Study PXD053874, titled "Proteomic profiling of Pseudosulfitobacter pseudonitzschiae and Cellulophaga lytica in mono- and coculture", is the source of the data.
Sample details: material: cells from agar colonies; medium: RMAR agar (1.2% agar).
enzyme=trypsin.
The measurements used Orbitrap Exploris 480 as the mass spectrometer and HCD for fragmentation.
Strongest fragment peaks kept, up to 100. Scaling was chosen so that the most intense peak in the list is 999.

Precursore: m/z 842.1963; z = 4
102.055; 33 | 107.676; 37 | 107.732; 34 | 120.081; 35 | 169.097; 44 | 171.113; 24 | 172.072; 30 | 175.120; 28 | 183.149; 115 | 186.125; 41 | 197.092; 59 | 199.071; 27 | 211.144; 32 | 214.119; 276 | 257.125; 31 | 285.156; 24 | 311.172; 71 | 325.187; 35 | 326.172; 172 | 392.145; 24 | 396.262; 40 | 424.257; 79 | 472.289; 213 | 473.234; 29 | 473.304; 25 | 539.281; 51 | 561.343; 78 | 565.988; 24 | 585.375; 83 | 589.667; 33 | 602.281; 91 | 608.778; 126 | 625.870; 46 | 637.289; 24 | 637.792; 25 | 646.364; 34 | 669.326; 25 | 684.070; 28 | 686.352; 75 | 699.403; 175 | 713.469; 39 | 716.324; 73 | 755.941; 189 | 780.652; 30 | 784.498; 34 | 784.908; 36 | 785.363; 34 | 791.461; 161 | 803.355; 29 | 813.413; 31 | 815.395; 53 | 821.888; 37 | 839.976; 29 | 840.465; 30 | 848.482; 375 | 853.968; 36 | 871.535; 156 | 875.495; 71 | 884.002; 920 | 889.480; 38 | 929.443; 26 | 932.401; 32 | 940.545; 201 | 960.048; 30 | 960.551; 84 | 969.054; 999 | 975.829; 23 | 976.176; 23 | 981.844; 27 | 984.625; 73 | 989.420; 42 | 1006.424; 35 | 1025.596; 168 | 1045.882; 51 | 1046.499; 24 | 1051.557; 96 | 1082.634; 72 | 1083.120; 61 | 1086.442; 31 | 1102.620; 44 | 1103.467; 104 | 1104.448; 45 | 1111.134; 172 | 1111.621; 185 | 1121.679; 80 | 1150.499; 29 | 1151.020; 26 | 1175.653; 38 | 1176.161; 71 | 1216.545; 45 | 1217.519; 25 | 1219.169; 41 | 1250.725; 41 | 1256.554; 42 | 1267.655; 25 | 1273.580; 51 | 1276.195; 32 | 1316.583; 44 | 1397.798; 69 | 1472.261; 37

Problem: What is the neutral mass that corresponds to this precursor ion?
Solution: The neutral mass is 3364.756 Da, from (m/z − 1.00728) × 4.

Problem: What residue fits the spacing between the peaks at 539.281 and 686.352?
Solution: gap=147.071; residue=phenylalanine (F); residue mass=147.068

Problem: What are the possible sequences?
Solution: VNPIDFENSEGNLGIANAIFEHLSAKLPISR
Reliability: almost certain
Lower-ranked matches: none found

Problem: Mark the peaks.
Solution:
102.06 → E immonium
120.08 → F immonium
171.11 → internal LG
172.07 → internal GN
175.12 → y1
183.15 → internal PI-CO
186.13 → a2
197.09 → b2-NH3
211.14 → internal PI
214.12 → b2
257.13 → internal ANA
285.16 → internal GNL
311.17 → b3
325.19 → internal NPI
326.17 → internal PID
392.15 → internal DFE
396.26 → a4
424.26 → b4
472.29 → y4
539.28 → b5
561.34 → y10++
565.99 → y15+++
585.38 → y5
589.67 → y16+++
602.28 → internal PIDFE
625.87 → y11++
646.36 → y18+++
669.33 → b6-NH3
684.07 → y19+++
686.35 → b6
699.40 → y12++
713.47 → y6
716.32 → internal PIDFEN
755.94 → y13++
784.50 → y7
791.46 → y14++
815.40 → b7
839.98 → y15-NH3++
848.48 → y15++
871.54 → y8
875.50 → y16-NH3++
884.00 → y16++
929.44 → b8
940.55 → y17++
960.05 → y18-H2O++
960.55 → y18-NH3++
969.05 → y18++
984.63 → y9
1025.60 → y19++
1051.56 → y29+++
1082.63 → y20++
1102.62 → y21-NH3++
1111.13 → y21++
1121.68 → y10
1175.65 → y22++
1176.16 → y22++ isotope
1219.17 → y23++
1250.73 → y11
1276.20 → y24++
1316.58 → b12
1397.80 → y12

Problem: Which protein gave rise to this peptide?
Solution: Adenylosuccinate lyase (Celly_0145, F0RG20, Cellulophaga lytica), residues 301 to 331.

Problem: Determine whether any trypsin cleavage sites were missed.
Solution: The chain stayed uncut after K26, which makes 1.

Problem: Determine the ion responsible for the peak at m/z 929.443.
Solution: m/z: 929.443 | Ion: b8 | Description: the first 8 residues (VNPIDFEN), charge 1+